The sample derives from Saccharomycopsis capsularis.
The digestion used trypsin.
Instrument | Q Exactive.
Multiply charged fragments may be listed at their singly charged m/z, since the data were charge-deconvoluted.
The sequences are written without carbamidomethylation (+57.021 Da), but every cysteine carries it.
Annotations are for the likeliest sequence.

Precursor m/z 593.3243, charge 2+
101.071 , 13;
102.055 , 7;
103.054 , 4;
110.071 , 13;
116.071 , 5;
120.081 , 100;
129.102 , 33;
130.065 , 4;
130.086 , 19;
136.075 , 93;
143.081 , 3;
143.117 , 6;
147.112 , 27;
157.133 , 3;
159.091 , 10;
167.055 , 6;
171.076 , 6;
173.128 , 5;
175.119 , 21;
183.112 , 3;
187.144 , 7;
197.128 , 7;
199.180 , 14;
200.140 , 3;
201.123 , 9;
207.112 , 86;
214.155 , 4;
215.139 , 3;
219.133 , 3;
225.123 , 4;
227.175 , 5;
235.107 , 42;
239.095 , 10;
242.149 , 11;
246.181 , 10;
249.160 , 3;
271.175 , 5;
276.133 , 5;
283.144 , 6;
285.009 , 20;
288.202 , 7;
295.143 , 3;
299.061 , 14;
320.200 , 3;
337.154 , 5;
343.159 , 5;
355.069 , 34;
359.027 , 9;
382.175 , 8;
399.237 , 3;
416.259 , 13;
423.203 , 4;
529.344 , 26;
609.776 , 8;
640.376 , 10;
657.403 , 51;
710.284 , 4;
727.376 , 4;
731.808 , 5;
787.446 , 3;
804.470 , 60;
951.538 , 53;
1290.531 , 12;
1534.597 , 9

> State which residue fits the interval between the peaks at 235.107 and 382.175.
The step is 147.068; phenylalanine (F) has residue mass 147.068 and matches it.

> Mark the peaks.
imm. Q 101.071, imm. F 120.081, imm. Y 136.075, y1 175.119, a2 207.112, int. QL-CO 214.155, b2 235.107, int. QL 242.149, y2-NH3 271.175, int. FQ 276.133, y2 288.202, int. FF 295.143, b3 382.175, y3-NH3 399.237, y3 416.259, int. FFQ 423.203, y4 529.344, y5-NH3 640.376, y5 657.403, y6-NH3 787.446, y6 804.470, y7 951.538

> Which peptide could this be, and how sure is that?
* AYFFQLQIR - firm, 99%

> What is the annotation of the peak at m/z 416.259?
m/z 416.259: y3, the last 3 residues (QIR), charge 1+.

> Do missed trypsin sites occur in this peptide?
No missed cleavages.

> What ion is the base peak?
The identity of the m/z 120.081 peak is imm. F: the immonium ion of phenylalanine.

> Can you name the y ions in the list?
y1, y2, y3, y4, y5, y6 and y7.